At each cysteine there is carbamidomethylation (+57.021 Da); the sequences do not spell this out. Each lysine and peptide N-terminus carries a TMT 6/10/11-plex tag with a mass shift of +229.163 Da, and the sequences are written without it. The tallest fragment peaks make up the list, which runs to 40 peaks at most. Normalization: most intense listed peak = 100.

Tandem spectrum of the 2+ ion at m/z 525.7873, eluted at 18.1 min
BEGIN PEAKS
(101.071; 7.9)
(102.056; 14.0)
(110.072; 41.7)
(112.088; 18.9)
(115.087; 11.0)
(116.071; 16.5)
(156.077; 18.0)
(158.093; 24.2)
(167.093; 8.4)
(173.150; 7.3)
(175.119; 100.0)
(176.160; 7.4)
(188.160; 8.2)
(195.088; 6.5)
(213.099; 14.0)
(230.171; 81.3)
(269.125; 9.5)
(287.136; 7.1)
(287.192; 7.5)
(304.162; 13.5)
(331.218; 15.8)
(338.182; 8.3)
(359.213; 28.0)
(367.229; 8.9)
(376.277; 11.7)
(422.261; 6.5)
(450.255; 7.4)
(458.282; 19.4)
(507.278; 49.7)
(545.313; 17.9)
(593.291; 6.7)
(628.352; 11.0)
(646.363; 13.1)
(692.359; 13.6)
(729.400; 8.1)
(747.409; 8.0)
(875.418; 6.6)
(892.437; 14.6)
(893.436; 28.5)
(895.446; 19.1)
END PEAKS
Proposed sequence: EVSTTER
Probability correct: 0.99
Modified residues: only the fixed ones
Calculated monoisotopic mass: 1049.5556 Da
Mass error: +4.2 ppm
Explained intensity: 55%
Ion assignments:
BEGIN PEAKS
(101.071; 7.9) [none]
(102.056; 14.0) [Imm-E]
(110.072; 41.7) [none]
(112.088; 18.9) [Imm-R-NH3]
(115.087; 11.0) [none]
(116.071; 16.5) [none]
(156.077; 18.0) [none]
(158.093; 24.2) [y1-NH3]
(167.093; 8.4) [none]
(173.150; 7.3) [none]
(175.119; 100.0) [y1]
(176.160; 7.4) [none]
(188.160; 8.2) [none]
(195.088; 6.5) [none]
(213.099; 14.0) [none]
(230.171; 81.3) [cleaved tag]
(269.125; 9.5) [none]
(287.136; 7.1) [y2-NH3]
(287.192; 7.5) [none]
(304.162; 13.5) [y2]
(331.218; 15.8) [a1]
(338.182; 8.3) [none]
(359.213; 28.0) [b1]
(367.229; 8.9) [none]
(376.277; 11.7) [none]
(422.261; 6.5) [none]
(450.255; 7.4) [none]
(458.282; 19.4) [b2]
(507.278; 49.7) [none]
(545.313; 17.9) [b3]
(593.291; 6.7) [y5]
(628.352; 11.0) [b4-H2O]
(646.363; 13.1) [b4]
(692.359; 13.6) [y6]
(729.400; 8.1) [b5-H2O]
(747.409; 8.0) [b5]
(875.418; 6.6) [none]
(892.437; 14.6) [none]
(893.436; 28.5) [none]
(895.446; 19.1) [none]
END PEAKS

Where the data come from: Derived from Mus musculus. Recorded for this sample: material: skeletal muscle. Protease used: trypsin. Analysis was carried out on Q Exactive HF.